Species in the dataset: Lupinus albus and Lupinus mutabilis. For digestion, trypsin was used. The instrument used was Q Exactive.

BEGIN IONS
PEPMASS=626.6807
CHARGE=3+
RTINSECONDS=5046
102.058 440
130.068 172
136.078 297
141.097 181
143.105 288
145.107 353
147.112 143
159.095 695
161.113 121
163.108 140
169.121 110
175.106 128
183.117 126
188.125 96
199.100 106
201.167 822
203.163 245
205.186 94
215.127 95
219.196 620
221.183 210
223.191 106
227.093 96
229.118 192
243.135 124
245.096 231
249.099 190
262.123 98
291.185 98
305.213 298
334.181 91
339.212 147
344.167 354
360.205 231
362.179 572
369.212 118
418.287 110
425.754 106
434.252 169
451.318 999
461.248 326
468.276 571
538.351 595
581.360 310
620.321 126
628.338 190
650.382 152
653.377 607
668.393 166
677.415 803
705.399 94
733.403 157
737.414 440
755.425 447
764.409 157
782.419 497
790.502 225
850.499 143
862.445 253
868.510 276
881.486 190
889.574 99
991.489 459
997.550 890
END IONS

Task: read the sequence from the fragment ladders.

From precursor m/z 626.6807 and charge 3+, the neutral mass comes to 1877.020 Da.

From the C-terminus, the y series, with water plus one proton (19.018) as its origin:
y1 451.318: +432.300 = K(+304.21)
y2 538.351: +87.033 = S
y3 653.377: +115.026 = D
y4 782.419: +129.042 = E
y5 881.486: +99.067 = V
From: last y ion; to: whole peptide (MH+); difference: 996.54 = a gap, not read here

b ions, from the N-terminus, starting at a proton (1.007):
b1 468.276: +467.269 = Y with the terminal +304.21
b2 581.360: +113.084 = L/I
b3 668.393: +87.033 = S
b4 755.425: +87.032 = S
b5 868.510: +113.085 = L/I
b6 997.550: +129.040 = E

The assignment is [iTRAQ8plex]-YLSSLEVEDSK[iTRAQ8plex], and calculation gives its mass as 1877.024 Da. The masses do not tell L from I, so that choice is not read from the ladders.

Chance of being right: 99%
Fragment matches:
- y1, 451.318
- y2, 538.351
- y3, 653.377
- y4, 782.419
- y5, 881.486
- b1, 468.276
- b2, 581.360
- b3, 668.393
- b4, 755.425
- b5, 868.510
- b6, 997.550
- y4-H2O, 764.409
- b3-H2O, 650.382
- b4-H2O, 737.414
- b5-H2O, 850.499
- imm(Y), 136.078
- intact tag, 305.213